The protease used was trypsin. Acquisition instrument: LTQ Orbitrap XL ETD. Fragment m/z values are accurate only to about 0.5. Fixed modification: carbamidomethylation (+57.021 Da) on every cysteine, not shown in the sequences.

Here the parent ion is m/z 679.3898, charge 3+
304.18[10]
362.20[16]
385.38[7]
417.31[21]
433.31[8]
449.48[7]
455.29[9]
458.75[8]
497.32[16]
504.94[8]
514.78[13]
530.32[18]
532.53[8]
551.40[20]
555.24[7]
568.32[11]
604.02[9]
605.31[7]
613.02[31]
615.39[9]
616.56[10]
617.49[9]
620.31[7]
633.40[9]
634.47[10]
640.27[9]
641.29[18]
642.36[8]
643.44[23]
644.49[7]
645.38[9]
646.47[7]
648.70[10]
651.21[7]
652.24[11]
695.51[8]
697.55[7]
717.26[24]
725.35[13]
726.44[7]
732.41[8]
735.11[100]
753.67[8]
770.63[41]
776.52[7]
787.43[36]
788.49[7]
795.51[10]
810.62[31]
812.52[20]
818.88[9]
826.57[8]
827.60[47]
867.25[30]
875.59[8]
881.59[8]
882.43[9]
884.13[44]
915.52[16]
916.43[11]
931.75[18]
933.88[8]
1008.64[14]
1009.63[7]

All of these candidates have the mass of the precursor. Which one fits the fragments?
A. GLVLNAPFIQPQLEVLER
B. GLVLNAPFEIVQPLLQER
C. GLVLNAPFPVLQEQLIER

Candidate C, GLVLNAPFPVLQEQLIER. Series b and y, matched ions: 12 for A, 10 for B and 16 for C.

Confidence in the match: 99%
Peak assignments: y2 at 304.18; y3 at 417.31; b9++ at 455.29; b5 at 497.32; b10++ at 504.94; y8++ at 514.78; y4 at 530.32; b6 at 568.32; y10-H2O++ at 604.02; y10++ at 613.02; b12-H2O++ at 616.56; y12++ at 735.11; y13++ at 770.63; y6 at 787.43; y6 13C at 788.49; b15++ at 810.62; b8 at 812.52; y14++ at 827.60; b16++ at 867.25; y15++ at 884.13; y7 at 915.52; y7 13C at 916.43; b17++ at 931.75; y16++ at 933.88; b10 at 1008.64; b10 13C at 1009.63